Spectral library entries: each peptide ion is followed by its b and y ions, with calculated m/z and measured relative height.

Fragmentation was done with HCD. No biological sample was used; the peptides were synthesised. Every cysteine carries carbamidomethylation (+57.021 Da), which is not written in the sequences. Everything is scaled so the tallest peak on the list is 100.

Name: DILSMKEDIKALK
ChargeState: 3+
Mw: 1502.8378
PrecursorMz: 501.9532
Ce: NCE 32
productMz: [147.11,229.12,260.20,286.71,331.23,342.20,459.33,472.79,538.31,572.41,581.83,638.37,687.44,816.48,932.44,944.58,1075.62]
relInt: [24,52,15,21,21,6,15,24,24,12,73,100,9,24,6,12,3]
ion: ["y1","b2","y2","y5(2+)","y3","b3","y4","y8(2+)","y9(2+)","y5","y10(2+)","y11(2+)","y6","y7","b8","y8","y9"]

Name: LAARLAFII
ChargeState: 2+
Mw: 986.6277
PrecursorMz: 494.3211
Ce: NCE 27
productMz: [132.10,185.13,245.19,298.70,372.23,392.25,412.27,525.35,596.39,743.46,803.51,856.54,874.55]
relInt: [19,4,19,2,4,1,2,1,14,100,11,44,6]
ion: ["y1","b2","y2","b6(2+)","b7(2+)","y3","b4","b5","b6","b7","y7","b8","y8"]

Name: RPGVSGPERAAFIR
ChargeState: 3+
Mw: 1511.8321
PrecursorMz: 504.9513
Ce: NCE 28
productMz: [175.12,254.16,326.18,367.23,390.70,410.25,435.27,468.75,480.27,497.28,504.27,506.31,539.79,552.30,554.30,577.35,613.33,630.35,669.87,678.87,780.40]
relInt: [33,3,2,22,2,4,5,14,2,3,40,14,7,4,15,18,38,8,48,100,13]
ion: ["y1","b2","b7(2+)","y6(2+)","b8(2+)","b4","y3","b9(2+)","y8(2+)","b5","b10(2+)","y4","b11(2+)","y10(2+)","b6","y5","b12(2+)","y12(2+)","b13(2+)","y13(2+)","b8"]

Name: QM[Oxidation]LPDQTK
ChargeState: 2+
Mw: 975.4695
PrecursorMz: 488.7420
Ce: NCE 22
productMz: [147.11,248.16,276.10,294.65,351.20,376.22,389.19,491.25,588.30,601.27,701.38]
relInt: [4,6,8,4,6,5,6,7,100,1,28]
ion: ["y1","y2","b2","y5(2+)","y6(2+)","y3","b3","y4","y5","b5","y6"]

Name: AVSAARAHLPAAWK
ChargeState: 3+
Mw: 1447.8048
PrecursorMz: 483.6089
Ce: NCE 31
productMz: [147.11,159.09,171.11,258.14,286.66,333.19,382.71,404.23,439.25,475.27,487.78,523.30,558.82,560.82,572.32,596.34,627.36,639.86,685.40,689.39,764.42,877.50]
relInt: [7,8,15,1,7,12,7,6,3,4,1,3,2,4,28,8,2,100,4,6,9,3]
ion: ["y1","W immonium","b2","b3","y5(2+)","y2","b8(2+)","y3","b9(2+)","y4","b10(2+)","b11(2+)","b12(2+)","y10(2+)","y5","y11(2+)","b7","y12(2+)","y6","y13(2+)","b8","b9"]

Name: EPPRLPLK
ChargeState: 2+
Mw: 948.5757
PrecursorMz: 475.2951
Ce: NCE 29
productMz: [147.11,227.10,260.20,345.70,357.25,362.25,410.77,470.33,593.34,626.43,723.49,803.48,820.54]
relInt: [84,7,5,4,29,10,100,6,6,6,91,33,4]
ion: ["y1","b2","y2","b6(2+)","y3","y6(2+)","y7(2+)","y4","b5","y5","y6","b7","y7"]

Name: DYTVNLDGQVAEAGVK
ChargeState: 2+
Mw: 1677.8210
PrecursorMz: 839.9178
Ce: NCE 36
productMz: [147.11,246.18,279.10,303.20,374.24,380.15,479.21,503.28,574.32,593.26,673.39,706.34,801.45,858.47,973.49,1086.58,1200.62,1299.69]
relInt: [23,9,100,38,85,83,4,43,74,9,38,6,6,66,70,28,40,9]
ion: ["y1","y2","b2","y3","y4","b3","b4","y5","y6","b5","y7","b6","y8","y9","y10","y11","y12","y13"]